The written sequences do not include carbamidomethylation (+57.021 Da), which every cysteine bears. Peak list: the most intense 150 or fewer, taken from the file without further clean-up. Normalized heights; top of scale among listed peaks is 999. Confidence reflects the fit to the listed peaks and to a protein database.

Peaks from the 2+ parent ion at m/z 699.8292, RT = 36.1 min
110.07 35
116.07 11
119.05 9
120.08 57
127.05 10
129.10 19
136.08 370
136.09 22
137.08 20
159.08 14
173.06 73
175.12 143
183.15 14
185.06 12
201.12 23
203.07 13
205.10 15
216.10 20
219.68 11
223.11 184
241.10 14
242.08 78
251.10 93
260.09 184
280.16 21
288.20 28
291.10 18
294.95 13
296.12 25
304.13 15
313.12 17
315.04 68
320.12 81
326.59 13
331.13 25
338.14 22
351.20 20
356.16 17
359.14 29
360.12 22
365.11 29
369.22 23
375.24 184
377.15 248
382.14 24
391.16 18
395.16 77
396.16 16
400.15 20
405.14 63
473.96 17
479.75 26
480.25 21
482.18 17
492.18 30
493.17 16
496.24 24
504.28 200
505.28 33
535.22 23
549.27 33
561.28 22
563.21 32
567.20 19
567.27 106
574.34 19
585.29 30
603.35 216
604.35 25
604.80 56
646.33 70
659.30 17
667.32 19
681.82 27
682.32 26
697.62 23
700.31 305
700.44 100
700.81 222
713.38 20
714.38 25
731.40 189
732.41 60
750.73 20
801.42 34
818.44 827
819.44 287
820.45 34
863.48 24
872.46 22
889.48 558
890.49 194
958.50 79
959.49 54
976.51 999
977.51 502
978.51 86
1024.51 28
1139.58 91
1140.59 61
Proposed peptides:
- GDSYSASQVESLR (almost certain)
Mods: none
Error: +1.1 ppm
Intensity explained: 74%
From protein: Pre-B-cell leukemia transcription factor 2 (PBX2, P40425)
Protein positions: 364-376
Observed mass: 1397.644 Da
Peaks accounted for:
ion	m/z
y9	976.51
y7	818.44
y8	889.48
y9 iso1	977.51
immonium Y	136.08
y7 iso1	819.44
y5	603.35
y4	504.28
y8 iso1	890.49
y6	731.40
y3	375.24
internal-SY-CO	223.11
b3	260.09
y1	175.12
internal-SY	251.10
y10	1139.58
y9 iso2	978.51
internal-SYS-H2O	320.12
y9-H2O	958.50
b3-H2O	242.08
b2	173.06
b4-H2O	405.14
y10 iso1	1140.59
y6 iso1	732.41
y11-H2O++	604.80
y9-H2O iso1	959.49
y7 iso2	820.45
y4 iso1	505.28
b6-H2O	563.21
b5-H2O	492.18
y2	288.20
y9-H2O++	479.75
y5 iso1	604.35
y6-NH3	714.38
internal-SL	201.12
y10-H2O++	561.28
internal-SYS	338.14
y9-H2O++ iso1	480.25
immonium Y iso1	137.08
internal-SQ	216.10
internal-SA	159.08
internal-DS	203.07
internal-DS-H2O	185.06

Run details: Source species: Homo sapiens. Peptides were fragmented with HCD.